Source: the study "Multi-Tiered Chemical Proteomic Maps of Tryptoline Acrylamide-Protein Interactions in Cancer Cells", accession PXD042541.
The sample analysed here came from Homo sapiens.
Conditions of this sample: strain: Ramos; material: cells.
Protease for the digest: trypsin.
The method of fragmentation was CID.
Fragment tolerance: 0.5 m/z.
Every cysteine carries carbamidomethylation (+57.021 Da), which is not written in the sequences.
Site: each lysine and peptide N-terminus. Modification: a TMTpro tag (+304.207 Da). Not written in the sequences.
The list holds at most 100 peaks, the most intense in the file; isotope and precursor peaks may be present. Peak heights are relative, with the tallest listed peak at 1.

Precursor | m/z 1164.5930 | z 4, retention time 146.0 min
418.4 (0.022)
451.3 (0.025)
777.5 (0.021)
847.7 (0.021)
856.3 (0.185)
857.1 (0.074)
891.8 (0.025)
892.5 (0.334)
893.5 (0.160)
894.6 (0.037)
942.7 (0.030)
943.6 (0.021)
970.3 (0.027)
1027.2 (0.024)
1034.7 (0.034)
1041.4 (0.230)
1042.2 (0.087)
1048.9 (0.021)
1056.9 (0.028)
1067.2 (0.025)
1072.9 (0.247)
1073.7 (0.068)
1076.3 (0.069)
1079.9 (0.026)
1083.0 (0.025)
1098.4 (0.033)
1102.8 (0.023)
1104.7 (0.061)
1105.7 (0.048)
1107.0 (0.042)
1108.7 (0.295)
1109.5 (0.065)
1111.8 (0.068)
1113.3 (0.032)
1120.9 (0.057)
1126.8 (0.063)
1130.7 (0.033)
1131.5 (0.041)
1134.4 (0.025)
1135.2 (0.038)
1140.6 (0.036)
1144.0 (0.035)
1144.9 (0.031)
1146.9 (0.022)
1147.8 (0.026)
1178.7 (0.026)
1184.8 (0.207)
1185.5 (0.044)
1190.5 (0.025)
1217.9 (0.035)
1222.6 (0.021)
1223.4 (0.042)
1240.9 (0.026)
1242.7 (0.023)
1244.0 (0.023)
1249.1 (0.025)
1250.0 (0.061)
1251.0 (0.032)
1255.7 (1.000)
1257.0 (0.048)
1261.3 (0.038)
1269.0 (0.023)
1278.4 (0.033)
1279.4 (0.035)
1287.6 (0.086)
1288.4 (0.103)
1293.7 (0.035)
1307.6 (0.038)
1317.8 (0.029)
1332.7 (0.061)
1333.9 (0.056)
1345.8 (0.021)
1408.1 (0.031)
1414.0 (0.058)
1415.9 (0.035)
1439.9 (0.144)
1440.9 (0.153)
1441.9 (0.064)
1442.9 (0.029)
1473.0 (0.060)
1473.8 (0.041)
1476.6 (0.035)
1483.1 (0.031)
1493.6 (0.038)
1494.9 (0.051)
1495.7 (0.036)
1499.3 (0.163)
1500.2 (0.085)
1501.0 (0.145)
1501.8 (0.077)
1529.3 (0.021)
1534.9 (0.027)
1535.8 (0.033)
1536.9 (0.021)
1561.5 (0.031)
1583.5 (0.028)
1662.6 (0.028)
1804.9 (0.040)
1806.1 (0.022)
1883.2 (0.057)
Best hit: LCQADPDLDSDKDETGAYLIDRDPTYFGPVLN[+0.9840]YLR 0.85
Calculated mass: 4654.3034 Da; Matched intensity: 47%; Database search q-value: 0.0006; Protein match: BTB/POZ domain-containing protein KCTD5 (KCTD5, Q9NXV2); Order not shown by the fragments: C2-A4, P6-D7, L8-D9, S10-D11, K12-Y18, L19-D21, R22-D23, P24-T25, Y26-N32, Y33-R35
Ion assignments:
y30 3+ 1255.7
b5 892.5
y18 2+ or y26 3+ 1108.7
b23 3+ 1072.9
y24 3+ or b13 2+ 1041.4
y28 3+ 1184.8
y14 2+ 856.3
b5 isotope 893.5
y12 1440.9
y12 isotope 1441.9
b9 1332.7
b9 isotope 1333.9
y24 2+ 1561.5
y26 2+ 1662.6
b11 1534.9
y3 451.3
y17 2+ 1027.2
y10 1242.7
b1 418.4
b4 777.5